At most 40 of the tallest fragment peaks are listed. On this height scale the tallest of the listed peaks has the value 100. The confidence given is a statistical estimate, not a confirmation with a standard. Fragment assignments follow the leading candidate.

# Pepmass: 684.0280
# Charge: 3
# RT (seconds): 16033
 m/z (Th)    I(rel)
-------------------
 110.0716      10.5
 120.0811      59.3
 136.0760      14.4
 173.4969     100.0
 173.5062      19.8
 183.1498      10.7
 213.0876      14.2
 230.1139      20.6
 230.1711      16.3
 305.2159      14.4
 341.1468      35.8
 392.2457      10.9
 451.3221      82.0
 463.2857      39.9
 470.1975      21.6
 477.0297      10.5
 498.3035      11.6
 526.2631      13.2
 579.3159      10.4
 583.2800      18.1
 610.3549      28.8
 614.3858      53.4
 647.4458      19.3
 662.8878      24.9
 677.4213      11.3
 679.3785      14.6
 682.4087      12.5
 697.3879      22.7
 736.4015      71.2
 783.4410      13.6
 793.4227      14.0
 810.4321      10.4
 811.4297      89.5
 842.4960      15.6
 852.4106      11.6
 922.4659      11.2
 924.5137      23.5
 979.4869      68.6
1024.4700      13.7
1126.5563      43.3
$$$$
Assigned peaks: 526.2631 is y(4), 736.4015 is y(6), 922.4659 is y(8), 979.4869 is y(9), 1126.5563 is y(10), 392.2457 is b(1), 463.2857 is b(2), 610.3549 is b(3), 697.3879 is b(4), 811.4297 is b(5), 924.5137 is b(6), 679.3785 is b(4)-H2O, 793.4227 is b(5)-H2O, 341.1468 is internal GGEP, 120.0811 is imm F, 136.0760 is imm Y, 305.2159 is intact tag
Call: (tmtpro)-SAFSNLFGGEPLSYTR [almost certain, 99%]
Chemical formula: C87[13C]7H141N21[15N]2O28; Precursor mass error: +6.3 ppm; Matched intensity: 52%; Cleavages seen: 10 of 15; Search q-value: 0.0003; From protein: Transferrin receptor protein 1 (Tfrc, Q62351); Species: Mus musculus; Neutral mass: 2049.062 Da; Residues whose order the peaks leave open: G9-E10, P11-L12, S13-R16

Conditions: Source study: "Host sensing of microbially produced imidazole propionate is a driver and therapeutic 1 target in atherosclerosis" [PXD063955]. The analysed material came from Mus musculus. The sample was digested using trypsin. Instrument and fragmentation method: Orbitrap Fusion, HCD.